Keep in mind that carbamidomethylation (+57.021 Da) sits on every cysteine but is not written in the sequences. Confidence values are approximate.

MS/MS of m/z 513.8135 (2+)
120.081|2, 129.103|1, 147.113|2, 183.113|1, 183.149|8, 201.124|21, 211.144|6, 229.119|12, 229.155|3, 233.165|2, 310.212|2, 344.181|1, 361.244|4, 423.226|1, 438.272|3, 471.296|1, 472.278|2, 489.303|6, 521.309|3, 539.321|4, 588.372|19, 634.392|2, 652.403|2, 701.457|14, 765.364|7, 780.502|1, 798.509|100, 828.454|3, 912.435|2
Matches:
1) VEPLVQTLK 90%
2) VEPLVQTIK 5%
The sequence fits with Ile and with Leu.
Mods: none; Molecular formula: C47H83N11O14; Precursor mass error: +0.3 ppm; Matched intensity: 88%; Residues the ladder does not order: V1-E2, T7-L8
Annotation, taking the likeliest candidate:
120.081|2 [n/a], 129.103|1 [y1-H2O], 147.113|2 [y1], 183.113|1 [n/a], 183.149|8 [int PL-CO], 201.124|21 [a2], 211.144|6 [int PL], 229.119|12 [b2], 229.155|3 [n/a], 233.165|2 [n/a], 310.212|2 [int PLV], 344.181|1 [n/a], 361.244|4 [y3], 423.226|1 [n/a], 438.272|3 [int PLVQ], 471.296|1 [y4-H2O], 472.278|2 [y4-NH3], 489.303|6 [y4], 521.309|3 [n/a], 539.321|4 [int PLVQT], 588.372|19 [y5], 634.392|2 [n/a], 652.403|2 [int PLVQTL], 701.457|14 [y6], 765.364|7 [n/a], 780.502|1 [y7-H2O], 798.509|100 [y7], 828.454|3 [n/a], 912.435|2 [n/a]

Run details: Species listed for the study: Spodoptera frugiperda and Trichoplusia ni. Conditions of this sample: strain: High Five; material: cells; extract: tryptic peptides, high pH reversed-phase prefractionated; method: MaxQuant Andromeda peak list, HCD FTMS. The protease used was trypsin. Processing: isotope clusters collapsed and converted to charge 1; other peaks left as measured.